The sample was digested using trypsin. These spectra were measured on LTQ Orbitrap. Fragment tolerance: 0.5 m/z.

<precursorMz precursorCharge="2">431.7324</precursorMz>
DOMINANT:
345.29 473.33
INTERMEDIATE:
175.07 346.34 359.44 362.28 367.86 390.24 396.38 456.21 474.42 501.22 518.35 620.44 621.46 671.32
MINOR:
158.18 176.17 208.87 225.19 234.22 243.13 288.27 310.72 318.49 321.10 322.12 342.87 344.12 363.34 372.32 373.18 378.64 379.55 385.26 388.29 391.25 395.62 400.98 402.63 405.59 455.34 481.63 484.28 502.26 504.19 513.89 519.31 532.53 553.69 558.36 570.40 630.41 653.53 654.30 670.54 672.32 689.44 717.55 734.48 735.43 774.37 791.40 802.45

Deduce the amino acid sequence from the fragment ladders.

Neutral precursor mass: 861.450 Da, from m/z 431.7324 at charge 2+.

y ladder (C-terminus first), start = water + proton (19.018):
y1 175.07: +156.05 = R
y2 288.27: +113.20 = L/I
y3 345.29: +57.02 = G
y4 473.33: +128.04 = K/Q
y5 620.44: +147.11 = F
y6 734.48: +114.04 = N
y7 791.40: +56.92 = G
Mass difference, last y ion to MH+: 71.06 = A

b ions read from the N-terminal end; the starting point is a proton (1.007):
b? 243.13: +242.12 = perhaps E + L/I, or K/Q + N (order unknown)
b? 390.24: +147.11 = F
b? 518.35: +128.11 = K/Q
Remainder from the last b ion to MH+ minus water: 326.10 = tentatively Y + Y

The peptide AGNFQGIR is the match, with a theoretical mass of 861.446 Da. The mass differences alone cannot distinguish L from I or K from Q.

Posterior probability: 99%
Ion assignments: 158.18 = y1-NH3, 175.07 = y1, 225.19 = b3-H2O, 243.13 = b3, 288.27 = y2, 345.29 = y3, 362.28 = a4, 367.86 = y6 2+, 372.32 = b4-H2O, 390.24 = b4, 391.25 = b4 isotope, 396.38 = y7 2+, 455.34 = y4-H2O, 473.33 = y4, 474.42 = y4 isotope, 501.22 = b5-NH3, 502.26 = b5-NH3 isotope, 518.35 = b5, 519.31 = b5 isotope, 558.36 = b6-NH3, 620.44 = y5, 621.46 = y5 isotope, 671.32 = b7-NH3, 672.32 = b7-NH3 isotope, 734.48 = y6, 735.43 = y6 isotope, 791.40 = y7